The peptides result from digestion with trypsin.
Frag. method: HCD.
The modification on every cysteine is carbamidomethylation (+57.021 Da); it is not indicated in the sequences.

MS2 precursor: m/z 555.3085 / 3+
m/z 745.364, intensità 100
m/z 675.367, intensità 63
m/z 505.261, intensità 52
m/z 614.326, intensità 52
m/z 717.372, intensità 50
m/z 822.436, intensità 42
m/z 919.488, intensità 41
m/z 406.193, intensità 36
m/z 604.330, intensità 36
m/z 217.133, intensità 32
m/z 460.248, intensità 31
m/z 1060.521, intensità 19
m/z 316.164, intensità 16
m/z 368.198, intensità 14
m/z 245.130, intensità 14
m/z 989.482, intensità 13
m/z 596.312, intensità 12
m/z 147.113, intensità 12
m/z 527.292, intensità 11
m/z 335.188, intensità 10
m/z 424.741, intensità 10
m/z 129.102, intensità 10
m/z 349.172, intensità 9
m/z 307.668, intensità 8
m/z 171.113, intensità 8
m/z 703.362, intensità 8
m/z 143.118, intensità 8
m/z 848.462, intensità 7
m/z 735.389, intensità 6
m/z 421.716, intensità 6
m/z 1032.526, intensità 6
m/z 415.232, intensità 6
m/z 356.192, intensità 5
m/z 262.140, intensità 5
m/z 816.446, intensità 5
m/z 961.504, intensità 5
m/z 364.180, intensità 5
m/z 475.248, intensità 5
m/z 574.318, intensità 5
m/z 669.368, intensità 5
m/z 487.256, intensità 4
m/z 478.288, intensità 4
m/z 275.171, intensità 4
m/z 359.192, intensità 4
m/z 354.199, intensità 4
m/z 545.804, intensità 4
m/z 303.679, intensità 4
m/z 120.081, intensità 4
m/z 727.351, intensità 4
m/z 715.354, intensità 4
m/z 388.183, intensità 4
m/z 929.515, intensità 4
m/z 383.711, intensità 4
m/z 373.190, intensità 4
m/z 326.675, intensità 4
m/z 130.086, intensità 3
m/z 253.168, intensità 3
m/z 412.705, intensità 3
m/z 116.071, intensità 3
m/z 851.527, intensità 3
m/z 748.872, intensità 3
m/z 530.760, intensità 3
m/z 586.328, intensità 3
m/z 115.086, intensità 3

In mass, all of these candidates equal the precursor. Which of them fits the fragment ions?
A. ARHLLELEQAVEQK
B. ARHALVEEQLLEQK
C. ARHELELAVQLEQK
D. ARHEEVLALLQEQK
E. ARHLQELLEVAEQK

Answer: E
Matched b and y ions: 5 for A, 3 for B, 3 for C, 2 for D and 12 for E.

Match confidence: 0.99
Ion assignments: 147.113 (y1), 275.171 (y2), 475.248 (y4), 574.318 (y5), 703.362 (y6), 816.446 (y7), 478.288 (b4), 303.679 (b5^2), 735.389 (b6), 368.198 (b6^2), 424.741 (b7^2), 545.804 (b9^2), 129.102 (y1-18), 130.086 (y1-17), 717.372 (b6-18), 359.192 (b6-18^2), 586.328 (b10-18^2)